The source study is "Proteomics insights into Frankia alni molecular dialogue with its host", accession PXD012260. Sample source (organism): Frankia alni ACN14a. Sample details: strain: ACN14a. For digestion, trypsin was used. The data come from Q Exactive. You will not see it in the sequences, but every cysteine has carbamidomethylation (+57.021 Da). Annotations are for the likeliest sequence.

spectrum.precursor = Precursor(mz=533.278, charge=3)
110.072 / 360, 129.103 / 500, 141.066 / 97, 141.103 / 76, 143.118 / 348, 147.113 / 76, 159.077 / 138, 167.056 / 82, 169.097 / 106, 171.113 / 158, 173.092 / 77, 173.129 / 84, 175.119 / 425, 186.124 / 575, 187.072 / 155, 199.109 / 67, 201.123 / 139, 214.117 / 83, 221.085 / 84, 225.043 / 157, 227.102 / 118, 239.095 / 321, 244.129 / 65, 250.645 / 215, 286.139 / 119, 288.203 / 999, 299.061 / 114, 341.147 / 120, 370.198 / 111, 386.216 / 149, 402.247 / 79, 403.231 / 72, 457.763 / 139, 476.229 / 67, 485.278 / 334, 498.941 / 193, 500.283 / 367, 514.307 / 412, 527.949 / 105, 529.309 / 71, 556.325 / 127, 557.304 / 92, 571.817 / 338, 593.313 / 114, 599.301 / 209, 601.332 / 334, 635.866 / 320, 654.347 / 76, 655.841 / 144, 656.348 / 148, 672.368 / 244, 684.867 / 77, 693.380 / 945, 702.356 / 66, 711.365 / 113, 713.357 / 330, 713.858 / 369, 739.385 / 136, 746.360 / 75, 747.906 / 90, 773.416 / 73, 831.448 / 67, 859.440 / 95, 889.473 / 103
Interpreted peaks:
169.097  b2-NH3
175.119  y1
186.124  b2
250.645  y4^2
288.203  y2
341.147  PEN internal
403.231  y3
500.283  y4
601.332  y5
672.368  y6
711.365  b7
773.416  y7
Best candidate: GKADLPENTATPDIR [near certain]
Calculated mass: 1596.8107 Da; Intensity explained: 29%; Backbone bonds with an ion: 9 of 14; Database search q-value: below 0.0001; From protein: Urease subunit alpha (ureC, Q0RQS0); Protein positions: 529-543; Measured neutral mass: 1596.812 Da